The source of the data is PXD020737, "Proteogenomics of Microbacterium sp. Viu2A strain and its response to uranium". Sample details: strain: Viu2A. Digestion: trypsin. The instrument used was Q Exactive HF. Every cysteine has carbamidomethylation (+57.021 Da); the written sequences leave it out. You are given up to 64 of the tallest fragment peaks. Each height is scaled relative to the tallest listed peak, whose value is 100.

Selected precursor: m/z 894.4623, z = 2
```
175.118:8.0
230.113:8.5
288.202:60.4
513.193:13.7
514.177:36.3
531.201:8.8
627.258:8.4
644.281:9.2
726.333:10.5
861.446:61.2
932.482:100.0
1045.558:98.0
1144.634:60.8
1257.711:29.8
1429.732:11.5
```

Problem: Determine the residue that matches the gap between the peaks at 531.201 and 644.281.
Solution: A residue mass of 113.084, that of leucine or isoleucine (L/I), matches the observed gap of 113.080.

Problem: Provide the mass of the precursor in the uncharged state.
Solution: 1786.910 Da, where the mass equals 2 times (m/z − 1.00728).

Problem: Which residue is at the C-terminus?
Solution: Arginine, R.

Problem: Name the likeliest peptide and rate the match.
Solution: QTEGDIVIAGTSVNDIR
Match probability: 99%

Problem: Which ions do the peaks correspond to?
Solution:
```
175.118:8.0 y1
230.113:8.5 b2
288.202:60.4 y2
513.193:13.7 b5-H2O
514.177:36.3 b5-NH3
531.201:8.8 b5
627.258:8.4 b6-NH3
644.281:9.2 b6
726.333:10.5 b7-NH3
861.446:61.2 y8
932.482:100.0 y9
1045.558:98.0 y10
1144.634:60.8 y11
1257.711:29.8 y12
1429.732:11.5 unassigned
```

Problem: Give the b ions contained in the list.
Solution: b2, b5 and b6.